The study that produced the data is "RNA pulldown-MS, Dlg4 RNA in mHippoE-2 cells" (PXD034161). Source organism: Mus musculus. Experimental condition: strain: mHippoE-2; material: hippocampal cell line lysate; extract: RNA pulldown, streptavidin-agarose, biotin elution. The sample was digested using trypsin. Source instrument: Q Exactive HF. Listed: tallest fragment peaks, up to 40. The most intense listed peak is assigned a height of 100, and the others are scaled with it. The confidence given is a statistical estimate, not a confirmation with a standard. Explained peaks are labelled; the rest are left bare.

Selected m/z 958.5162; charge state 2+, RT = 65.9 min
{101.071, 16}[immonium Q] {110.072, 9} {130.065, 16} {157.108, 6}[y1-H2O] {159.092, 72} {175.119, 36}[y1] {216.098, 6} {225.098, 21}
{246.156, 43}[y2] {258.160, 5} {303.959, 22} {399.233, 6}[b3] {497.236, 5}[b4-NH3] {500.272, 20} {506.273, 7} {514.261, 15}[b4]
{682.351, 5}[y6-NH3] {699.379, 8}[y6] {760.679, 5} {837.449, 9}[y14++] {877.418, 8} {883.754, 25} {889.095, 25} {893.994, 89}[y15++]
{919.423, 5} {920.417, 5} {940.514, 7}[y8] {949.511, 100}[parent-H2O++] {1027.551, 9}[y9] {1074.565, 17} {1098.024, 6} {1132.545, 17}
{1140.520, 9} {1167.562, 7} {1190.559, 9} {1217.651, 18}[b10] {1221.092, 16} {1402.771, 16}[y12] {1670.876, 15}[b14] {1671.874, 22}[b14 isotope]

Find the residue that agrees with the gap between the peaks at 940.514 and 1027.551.
The residue mass of serine (S) is 87.032, which matches the gap of 87.037.

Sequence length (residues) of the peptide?
16 amino acid residues.

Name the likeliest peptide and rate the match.
EIRDLYVSIQPVQEAR 0.99

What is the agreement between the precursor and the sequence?
The mass error is +0.8 ppm, as the calculated m/z is 958.5154.

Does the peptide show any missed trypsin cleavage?
1: after R3.

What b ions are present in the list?
b3, b4, b10 and b14.

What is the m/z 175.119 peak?
At m/z 175.119: y1, corresponding to the last residue (R), charge 1+.